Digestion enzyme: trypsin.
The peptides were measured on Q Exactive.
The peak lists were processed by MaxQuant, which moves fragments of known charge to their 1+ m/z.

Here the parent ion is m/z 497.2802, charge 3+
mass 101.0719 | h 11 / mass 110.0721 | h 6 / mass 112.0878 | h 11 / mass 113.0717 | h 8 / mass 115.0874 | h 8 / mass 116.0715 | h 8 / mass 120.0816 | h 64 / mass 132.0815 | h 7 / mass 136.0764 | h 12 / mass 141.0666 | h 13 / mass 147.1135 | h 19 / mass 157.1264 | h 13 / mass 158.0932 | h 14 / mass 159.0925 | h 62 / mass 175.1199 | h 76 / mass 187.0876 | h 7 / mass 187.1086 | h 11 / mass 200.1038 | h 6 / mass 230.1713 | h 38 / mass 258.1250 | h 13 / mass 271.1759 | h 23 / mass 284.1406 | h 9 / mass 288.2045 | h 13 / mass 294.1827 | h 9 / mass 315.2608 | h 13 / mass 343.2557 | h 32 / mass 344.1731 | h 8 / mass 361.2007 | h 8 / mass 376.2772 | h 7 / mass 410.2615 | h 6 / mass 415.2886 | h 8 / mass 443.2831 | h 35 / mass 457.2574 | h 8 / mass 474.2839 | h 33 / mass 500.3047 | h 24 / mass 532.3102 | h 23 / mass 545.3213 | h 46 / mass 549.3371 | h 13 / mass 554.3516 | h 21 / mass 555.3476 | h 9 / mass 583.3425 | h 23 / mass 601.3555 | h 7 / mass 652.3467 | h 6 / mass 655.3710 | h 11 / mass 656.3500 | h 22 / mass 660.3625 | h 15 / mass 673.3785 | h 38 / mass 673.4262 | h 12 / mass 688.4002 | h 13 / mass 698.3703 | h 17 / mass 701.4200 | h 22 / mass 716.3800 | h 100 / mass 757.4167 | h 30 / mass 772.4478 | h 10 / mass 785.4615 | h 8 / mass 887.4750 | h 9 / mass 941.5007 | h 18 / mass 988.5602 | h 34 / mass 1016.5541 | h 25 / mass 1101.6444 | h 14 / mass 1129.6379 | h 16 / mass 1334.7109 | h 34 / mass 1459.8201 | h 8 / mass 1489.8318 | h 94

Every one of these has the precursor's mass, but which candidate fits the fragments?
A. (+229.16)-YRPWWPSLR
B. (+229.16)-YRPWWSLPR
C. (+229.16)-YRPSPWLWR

C

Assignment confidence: 99%
Peaks accounted for: y(1) 175.1199 | y(2) 361.2007 | y(3) 474.2839 | y(4) 660.3625 | y(5) 757.4167 | y(7) 941.5007 | b(2) 549.3371 | b(6) 1016.5541 | b(7) 1129.6379 | y(1)-NH3 158.0932 | y(2)-NH3 344.1731 | y(3)-NH3 457.2574 | b(2)-NH3 532.3102 | a(6) 988.5602 | a(7) 1101.6444 | precursor 1489.8318 | immonium R-NH3 112.0878 | immonium Y 136.0764 | immonium W 159.0925 | tag ion 230.1713